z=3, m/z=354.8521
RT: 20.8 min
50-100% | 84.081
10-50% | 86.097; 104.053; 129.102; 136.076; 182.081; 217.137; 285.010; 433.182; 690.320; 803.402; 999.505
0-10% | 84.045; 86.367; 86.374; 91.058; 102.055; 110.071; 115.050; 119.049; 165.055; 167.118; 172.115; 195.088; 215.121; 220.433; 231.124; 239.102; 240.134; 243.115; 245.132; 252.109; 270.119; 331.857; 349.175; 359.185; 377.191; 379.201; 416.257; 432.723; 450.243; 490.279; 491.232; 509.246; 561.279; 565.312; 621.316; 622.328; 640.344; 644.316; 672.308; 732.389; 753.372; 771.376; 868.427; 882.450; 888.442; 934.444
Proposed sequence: KMIEKHGGY (near certain)
Modifications: none
Monoisotopic mass: 1061.5328 Da
Precursor mass error: +1.6 ppm
Matched intensity: 59%
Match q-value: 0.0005
Neutral mass: 1061.534 Da
Residues whose order the peaks leave open: H6-G7
Peak assignments:
182.08  y1
239.10  y2
433.18  y4
561.28  y5
690.32  y6
803.40  y7
934.44  y8
672.31  y6-H2O
243.12  b2-NH3
432.72  b8-NH3^2+
349.18  prec-NH3^3+
252.11  int HGG
84.05  imm(E-H2O)
84.08  imm(K-NH3)
86.10  imm(L/I)
102.06  imm(E)
104.05  imm(M)
110.07  imm(H)
136.08  imm(Y)

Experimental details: The sample was sourced from Homo sapiens. Sample conditions: extract: MHC class I immunoprecipitated peptides. Protease: none. The data come from orbitrap.